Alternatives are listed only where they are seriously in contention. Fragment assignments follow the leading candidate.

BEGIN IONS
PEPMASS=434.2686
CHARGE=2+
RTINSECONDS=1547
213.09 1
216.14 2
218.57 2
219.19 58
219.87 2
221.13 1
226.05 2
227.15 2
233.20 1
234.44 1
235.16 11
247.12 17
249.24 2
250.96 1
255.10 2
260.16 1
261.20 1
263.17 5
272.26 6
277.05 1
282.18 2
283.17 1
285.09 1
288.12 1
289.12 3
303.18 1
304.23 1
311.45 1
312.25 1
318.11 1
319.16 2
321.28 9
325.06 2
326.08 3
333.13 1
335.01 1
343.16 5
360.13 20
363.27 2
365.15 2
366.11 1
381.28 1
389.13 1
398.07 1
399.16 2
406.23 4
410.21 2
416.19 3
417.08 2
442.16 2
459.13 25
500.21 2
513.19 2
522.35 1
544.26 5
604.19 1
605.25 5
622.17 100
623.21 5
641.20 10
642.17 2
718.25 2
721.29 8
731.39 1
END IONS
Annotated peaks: b2 (227.15) | y6(2+) (321.28) | y3-NH3 (343.16) | y3 (360.13) | y5 (544.26) | y6 (641.20) | y6 isotope (642.17) | b7 (721.29)
Candidate: ILPPSVNK (very likely, 90%)
PTMs: none | Chemical formula: C40H70N10O11 | Precursor error: +0.1 ppm | Explained intensity: 16% | Bond coverage: 4 of 7 | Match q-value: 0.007 | Protein match: DNA polymerase III subunit alpha (dnaE, O34623) | Location: 780-787 | Precursor neutral mass: 866.523 Da | Order not shown by the fragments: P4-S5, V6-N7

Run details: Taxon: Bacillus subtilis subsp. subtilis NCIB 3610 = ATCC 6051 = DSM 10. Digestion: trypsin. Acquired with HCD fragmentation. Fragment tolerance: 0.5 m/z.